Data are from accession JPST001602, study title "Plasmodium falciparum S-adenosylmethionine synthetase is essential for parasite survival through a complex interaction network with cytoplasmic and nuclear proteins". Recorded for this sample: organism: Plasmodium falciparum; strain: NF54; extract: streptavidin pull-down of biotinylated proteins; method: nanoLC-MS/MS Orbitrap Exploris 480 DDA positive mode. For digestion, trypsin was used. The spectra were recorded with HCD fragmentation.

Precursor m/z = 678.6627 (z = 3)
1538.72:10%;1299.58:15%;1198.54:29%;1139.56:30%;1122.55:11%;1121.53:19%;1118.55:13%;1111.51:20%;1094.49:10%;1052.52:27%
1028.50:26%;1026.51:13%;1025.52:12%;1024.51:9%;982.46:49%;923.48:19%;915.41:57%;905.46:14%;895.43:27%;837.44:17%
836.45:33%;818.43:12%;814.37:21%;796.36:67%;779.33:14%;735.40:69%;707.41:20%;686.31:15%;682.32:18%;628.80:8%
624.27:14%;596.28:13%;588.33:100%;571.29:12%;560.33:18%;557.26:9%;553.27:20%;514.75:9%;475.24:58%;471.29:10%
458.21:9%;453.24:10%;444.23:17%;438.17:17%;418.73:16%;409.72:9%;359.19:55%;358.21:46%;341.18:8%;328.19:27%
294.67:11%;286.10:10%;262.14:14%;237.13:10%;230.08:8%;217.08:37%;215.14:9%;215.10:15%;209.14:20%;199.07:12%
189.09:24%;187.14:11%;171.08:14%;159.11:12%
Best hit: RGNFLFTSESVNEGHPDK - 0.99
Molecular formula: C88H132N26O30
Calculated monoisotopic mass: 2032.9603 Da
Bond coverage: 13 of 17
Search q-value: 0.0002
Neutral mass: 2032.966 Da
Order not shown by the fragments: R1-F4, D17-K18
Fragment annotation:
mz,ion
588.33,b5
735.40,b6
796.36,y7
475.24,b4
359.19,y3
982.46,y9
217.08,SE internal
836.45,b7
1139.56,b10
1198.54,y11
895.43,y8
1052.52,b9
189.09,TS internal
1111.51,y10
707.41,a6
553.27,y5
923.48,b8
560.33,a5
682.32,y6
438.17,NEGH internal
418.73,b7²⁺
1299.58,y12
905.46,b8-H2O
171.08,TS-H2O internal
779.33,y7-NH3
262.14,y2
199.07,SE-H2O internal
818.43,b7-H2O
294.67,b5²⁺
453.24,b8-H2O²⁺
1538.72,b14
409.72,b7-H2O²⁺
458.21,b4-NH3
341.18,y3-H2O
Probably co-isolated: VDILTQEMHNR, charge 2, m/z 678.34; its peaks: b2 215.10, b3 328.19, y4 557.26, y5 686.31, y6 814.37, y7 915.41, y8 1028.50